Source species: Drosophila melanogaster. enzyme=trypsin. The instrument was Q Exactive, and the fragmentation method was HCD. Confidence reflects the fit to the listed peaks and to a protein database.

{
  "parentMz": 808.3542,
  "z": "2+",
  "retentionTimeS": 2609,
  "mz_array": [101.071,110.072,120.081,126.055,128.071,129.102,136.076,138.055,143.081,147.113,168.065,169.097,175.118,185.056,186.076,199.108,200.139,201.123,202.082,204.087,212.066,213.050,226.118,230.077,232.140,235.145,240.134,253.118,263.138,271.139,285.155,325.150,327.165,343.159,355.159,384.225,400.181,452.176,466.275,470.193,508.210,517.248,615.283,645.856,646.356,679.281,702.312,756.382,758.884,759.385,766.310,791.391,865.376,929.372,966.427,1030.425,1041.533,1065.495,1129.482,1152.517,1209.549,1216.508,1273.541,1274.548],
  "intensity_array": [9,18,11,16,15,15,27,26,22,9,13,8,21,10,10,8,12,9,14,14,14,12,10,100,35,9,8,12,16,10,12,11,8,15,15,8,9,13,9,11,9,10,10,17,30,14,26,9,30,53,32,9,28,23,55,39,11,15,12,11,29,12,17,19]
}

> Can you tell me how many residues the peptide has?
Its length is 15 residues.

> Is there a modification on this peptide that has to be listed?
Yes, as follows: oxidation on M11.

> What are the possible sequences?
DNLGSVTYSAM(+15.99)NDGR
ID confidence: very strong
Not ruled out: none close

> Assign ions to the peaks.
| m/z | ion |
|---|---|
| 136.076 | imm(Y) |
| 175.118 | y1 |
| 202.082 | a2 |
| 212.066 | b2-H2O |
| 213.050 | b2-NH3 |
| 230.077 | b2 |
| 232.140 | y2 |
| 285.155 | internal NLG |
| 325.150 | b3-H2O |
| 343.159 | b3 |
| 400.181 | b4 |
| 470.193 | b5-NH3 |
| 615.283 | y6-CH4SO |
| 679.281 | y6 |
| 702.312 | y7-CH4SO |
| 766.310 | y7 |
| 865.376 | y8-CH4SO |
| 929.372 | y8 |
| 966.427 | y9-CH4SO |
| 1030.425 | y9 |
| 1065.495 | y10-CH4SO |
| 1129.482 | y10 |
| 1152.517 | y11-CH4SO |
| 1209.549 | y12-CH4SO |
| 1216.508 | y11 |
| 1273.541 | y12 |
| 1274.548 | y12 13C |

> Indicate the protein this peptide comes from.
Protein lingerer (lig, Q86S05), residues 1096 to 1110.

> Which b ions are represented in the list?
b2, b3 and b4.